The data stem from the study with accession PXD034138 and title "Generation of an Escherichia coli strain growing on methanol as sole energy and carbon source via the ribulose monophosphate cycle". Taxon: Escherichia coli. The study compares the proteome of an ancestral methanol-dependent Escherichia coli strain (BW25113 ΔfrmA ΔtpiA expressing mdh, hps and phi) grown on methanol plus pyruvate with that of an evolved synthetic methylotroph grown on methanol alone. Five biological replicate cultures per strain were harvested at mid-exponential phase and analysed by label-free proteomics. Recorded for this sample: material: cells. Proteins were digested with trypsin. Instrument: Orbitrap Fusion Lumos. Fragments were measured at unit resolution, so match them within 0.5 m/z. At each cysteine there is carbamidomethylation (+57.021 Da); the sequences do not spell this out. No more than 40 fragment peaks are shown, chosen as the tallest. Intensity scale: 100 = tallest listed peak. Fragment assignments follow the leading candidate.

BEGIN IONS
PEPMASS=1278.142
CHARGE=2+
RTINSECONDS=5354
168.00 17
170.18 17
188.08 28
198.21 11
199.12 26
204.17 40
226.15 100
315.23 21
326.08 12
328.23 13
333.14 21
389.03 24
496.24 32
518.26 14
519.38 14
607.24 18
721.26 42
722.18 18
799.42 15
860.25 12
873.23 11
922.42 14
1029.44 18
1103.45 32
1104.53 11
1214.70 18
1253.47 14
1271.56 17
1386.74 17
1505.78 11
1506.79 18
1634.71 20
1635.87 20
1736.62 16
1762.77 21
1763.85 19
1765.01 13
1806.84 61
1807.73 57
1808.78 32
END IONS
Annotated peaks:
- 204.17: y2 +GK
- 333.14: y3 +E
- 496.24: y4 +Y
- 721.26: y6 +PQ
- 328.23: b3 +LLT
- 799.42: b6 +WRE
- 1029.44: b8 +ET
- 1214.70: b10 +GK
- 1386.74: b12 +TA
- 315.23: y3-H2O
- 607.24: y5-NH3
- 199.12: a2
- 1505.78: a13
- 722.18: y6 isotope
Putative IDs: {"LLTWREETGKTAFETAPQYEGK": "fairly confident"}
Modifications: none
Matched intensity: 33%
Bonds covered: 9 of 21
Protein: Ketol-acid reductoisomerase (NADP(+)) (ilvC, P58256)